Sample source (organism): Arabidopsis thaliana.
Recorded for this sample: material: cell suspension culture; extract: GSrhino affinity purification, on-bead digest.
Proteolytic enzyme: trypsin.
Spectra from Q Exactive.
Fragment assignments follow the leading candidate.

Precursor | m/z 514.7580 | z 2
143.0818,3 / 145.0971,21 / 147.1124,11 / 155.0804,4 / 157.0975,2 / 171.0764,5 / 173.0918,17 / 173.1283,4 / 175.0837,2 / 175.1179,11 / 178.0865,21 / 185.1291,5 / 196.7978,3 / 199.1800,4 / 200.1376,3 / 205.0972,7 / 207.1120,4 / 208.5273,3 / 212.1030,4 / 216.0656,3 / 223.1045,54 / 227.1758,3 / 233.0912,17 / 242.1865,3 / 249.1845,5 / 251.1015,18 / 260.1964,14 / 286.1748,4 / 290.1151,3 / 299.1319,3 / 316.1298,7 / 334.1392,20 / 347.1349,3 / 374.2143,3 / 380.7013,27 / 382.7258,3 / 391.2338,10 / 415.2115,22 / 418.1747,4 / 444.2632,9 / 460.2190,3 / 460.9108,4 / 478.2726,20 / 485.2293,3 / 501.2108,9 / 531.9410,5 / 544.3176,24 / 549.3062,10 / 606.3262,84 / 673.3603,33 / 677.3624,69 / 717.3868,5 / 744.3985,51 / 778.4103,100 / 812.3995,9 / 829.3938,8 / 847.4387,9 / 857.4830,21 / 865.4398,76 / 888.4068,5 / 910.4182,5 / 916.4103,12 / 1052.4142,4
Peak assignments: y1 147.1124, y2 260.1964, y3 391.2338, y4 478.2726, y5 549.3062, y6 606.3262, y7 677.3624, y8 778.4103, y9 865.4398, b2 251.1015, y2-H2O 242.1865, y8-H2O²⁺ 380.7013, y9-H2O 847.4387, b2-H2O 233.0912, b3-H2O 334.1392, a2 223.1045, internal-TA-CO 145.0971, internal-TA-H2O 155.0804, internal-TA 173.0918, internal-ASM 290.1151, internal-GASM 347.1349
Peptide call: YSTAGASMLK
Confidence in the match: 99%
Mods: none | Calculated monoisotopic mass: 1027.5008 Da | Mass error: +0.6 ppm | Share of listed intensity explained: 63% | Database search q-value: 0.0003 | Observed mass: 1027.501 Da | Residues whose order the peaks leave open: none